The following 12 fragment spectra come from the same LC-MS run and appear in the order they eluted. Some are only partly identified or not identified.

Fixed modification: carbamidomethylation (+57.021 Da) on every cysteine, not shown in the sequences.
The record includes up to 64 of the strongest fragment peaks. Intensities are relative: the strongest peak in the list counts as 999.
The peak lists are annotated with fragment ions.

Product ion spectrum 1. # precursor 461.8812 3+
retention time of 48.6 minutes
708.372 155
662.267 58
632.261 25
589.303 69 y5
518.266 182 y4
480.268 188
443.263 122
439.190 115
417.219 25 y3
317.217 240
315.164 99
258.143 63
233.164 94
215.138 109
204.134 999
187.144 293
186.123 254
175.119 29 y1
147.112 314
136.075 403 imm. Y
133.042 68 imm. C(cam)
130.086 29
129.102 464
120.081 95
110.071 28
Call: KDDICYATQNR
Match confidence: 0.99
Modified residues: only the fixed ones
Share of listed intensity explained: 17%
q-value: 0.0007
Species: Pseudomonas putida

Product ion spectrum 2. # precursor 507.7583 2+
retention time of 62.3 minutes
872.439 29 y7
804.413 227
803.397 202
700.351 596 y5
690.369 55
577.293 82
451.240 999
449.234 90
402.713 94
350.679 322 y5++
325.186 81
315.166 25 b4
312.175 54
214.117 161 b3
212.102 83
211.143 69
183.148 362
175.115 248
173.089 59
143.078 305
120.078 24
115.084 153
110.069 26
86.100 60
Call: AAATPQWNR
Match confidence: 0.90
Modified residues: none
Share of listed intensity explained: 26%
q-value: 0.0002
Species: Pseudomonas putida

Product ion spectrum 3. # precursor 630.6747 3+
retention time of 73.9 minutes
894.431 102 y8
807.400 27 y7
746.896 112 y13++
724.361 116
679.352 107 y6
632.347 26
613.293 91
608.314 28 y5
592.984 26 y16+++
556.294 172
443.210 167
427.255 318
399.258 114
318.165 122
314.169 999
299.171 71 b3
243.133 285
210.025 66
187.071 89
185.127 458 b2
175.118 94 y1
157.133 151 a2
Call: IANVKINDKSQAFNTAR
Match confidence: 0.99
Modified residues: none
Share of listed intensity explained: 31%
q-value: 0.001
Species: Pseudomonas putida

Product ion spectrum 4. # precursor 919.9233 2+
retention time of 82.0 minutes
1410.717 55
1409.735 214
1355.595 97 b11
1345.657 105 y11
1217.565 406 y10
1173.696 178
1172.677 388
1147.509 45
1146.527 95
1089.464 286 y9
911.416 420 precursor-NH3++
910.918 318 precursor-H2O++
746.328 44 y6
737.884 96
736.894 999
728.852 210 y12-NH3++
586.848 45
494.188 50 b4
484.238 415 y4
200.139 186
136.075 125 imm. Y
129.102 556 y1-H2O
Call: YSDQKKDDIFDSSYK
Match confidence: 0.90
Modified residues: none
Share of listed intensity explained: 57%
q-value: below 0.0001
Species: Pseudomonas putida

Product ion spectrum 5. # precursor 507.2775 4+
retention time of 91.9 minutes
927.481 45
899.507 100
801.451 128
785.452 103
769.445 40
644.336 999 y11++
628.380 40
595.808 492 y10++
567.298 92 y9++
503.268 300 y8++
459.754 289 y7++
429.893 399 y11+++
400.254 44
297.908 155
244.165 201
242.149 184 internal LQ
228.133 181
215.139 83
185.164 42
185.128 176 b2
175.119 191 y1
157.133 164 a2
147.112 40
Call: ALLQIAEPGQSPQPHQRR
Match confidence: 0.90
Modified residues: none
Share of listed intensity explained: 73%
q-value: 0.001
Species: Pseudomonas putida

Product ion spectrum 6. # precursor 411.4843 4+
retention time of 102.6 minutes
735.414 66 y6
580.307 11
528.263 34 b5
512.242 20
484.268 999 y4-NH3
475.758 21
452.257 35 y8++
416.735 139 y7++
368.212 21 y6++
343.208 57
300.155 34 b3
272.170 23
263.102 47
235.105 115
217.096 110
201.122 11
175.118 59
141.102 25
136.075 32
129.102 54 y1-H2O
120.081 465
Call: IADLDLVAPPHKPEK
Match confidence: 0.90
Modified residues: none
Share of listed intensity explained: 58%
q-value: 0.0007
Species: Pseudomonas putida

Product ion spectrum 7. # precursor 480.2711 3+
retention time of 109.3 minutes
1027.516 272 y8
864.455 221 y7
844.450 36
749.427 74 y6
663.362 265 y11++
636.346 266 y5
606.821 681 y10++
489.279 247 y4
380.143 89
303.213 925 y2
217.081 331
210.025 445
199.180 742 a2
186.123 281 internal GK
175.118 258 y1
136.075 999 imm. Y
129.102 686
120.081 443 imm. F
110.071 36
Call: IIGKYDLFADKR
Match confidence: 0.99
Modified residues: none
Share of listed intensity explained: 78%
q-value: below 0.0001
Species: Pseudomonas putida

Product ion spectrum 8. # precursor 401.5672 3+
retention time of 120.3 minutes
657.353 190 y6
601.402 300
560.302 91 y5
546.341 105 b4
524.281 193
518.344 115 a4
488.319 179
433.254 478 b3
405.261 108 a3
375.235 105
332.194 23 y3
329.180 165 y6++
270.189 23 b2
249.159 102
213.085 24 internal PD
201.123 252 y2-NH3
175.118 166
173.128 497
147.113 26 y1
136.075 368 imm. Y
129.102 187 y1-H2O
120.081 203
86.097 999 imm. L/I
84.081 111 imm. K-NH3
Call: RLYLPDINAK
Match confidence: 0.99
Modified residues: none
Share of listed intensity explained: 65%
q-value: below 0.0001
Species: Pseudomonas putida

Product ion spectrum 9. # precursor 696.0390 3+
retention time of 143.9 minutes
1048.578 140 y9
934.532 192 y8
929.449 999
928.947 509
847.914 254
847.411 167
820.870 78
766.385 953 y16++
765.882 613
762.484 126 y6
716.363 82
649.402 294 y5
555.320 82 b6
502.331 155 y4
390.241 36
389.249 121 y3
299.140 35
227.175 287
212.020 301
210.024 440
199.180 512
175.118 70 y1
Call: LKGQGAPGSGGGANGDLFLTIR
Match confidence: 0.90
Modified residues: none
Share of listed intensity explained: 33%
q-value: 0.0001
Species: Pseudomonas putida

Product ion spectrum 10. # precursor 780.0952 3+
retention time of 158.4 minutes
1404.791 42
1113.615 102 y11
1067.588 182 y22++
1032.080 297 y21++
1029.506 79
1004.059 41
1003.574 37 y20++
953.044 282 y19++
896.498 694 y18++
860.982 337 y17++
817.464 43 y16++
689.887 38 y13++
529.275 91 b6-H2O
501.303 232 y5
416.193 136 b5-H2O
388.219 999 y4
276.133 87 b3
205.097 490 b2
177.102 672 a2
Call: GFAGTIASGVVHKGDEIVVLPSGK
Match confidence: 0.45
Alternatives: GFAGTLASGVVHKGDEIVVLPSGK (0.45)
These differ only by I and L, which have the same mass.

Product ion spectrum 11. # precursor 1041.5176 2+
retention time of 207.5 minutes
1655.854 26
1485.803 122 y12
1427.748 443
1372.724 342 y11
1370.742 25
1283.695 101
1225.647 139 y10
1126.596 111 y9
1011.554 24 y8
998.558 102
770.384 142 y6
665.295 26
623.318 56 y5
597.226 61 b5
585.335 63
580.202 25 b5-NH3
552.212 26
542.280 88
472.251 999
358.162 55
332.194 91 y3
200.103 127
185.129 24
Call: YGDNFIFVDKIFYQGQK
Match confidence: 0.99
Modified residues: none
Share of listed intensity explained: 35%
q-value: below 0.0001
Species: Pseudomonas putida

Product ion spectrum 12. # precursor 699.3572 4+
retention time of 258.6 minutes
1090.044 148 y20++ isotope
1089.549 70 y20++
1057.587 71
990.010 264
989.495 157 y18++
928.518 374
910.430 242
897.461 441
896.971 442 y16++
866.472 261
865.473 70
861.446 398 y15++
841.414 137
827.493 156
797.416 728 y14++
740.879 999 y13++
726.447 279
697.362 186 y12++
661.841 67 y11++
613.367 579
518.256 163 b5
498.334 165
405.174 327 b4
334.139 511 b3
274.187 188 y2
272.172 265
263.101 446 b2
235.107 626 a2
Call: DFAALVAEGQAQLSAAGFRPDYLEVR
Match confidence: 0.99
Modified residues: none
Share of listed intensity explained: 62%
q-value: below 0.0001
Species: Pseudomonas putida

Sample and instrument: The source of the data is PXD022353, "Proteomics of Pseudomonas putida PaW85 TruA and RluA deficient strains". Species of origin: Pseudomonas putida KT2440. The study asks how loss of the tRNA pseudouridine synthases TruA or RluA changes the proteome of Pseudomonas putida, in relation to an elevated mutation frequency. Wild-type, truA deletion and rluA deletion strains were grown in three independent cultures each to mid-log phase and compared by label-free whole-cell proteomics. Conditions of this sample: strain: PaW85 (KT2440 isogenic); material: whole cells; genotype: rluA deletion; medium: M9 glucose + casamino acids; time: mid-log phase. Digestion was done with trypsin. The mass spectrometer used for acquisition was LTQ Orbitrap XL.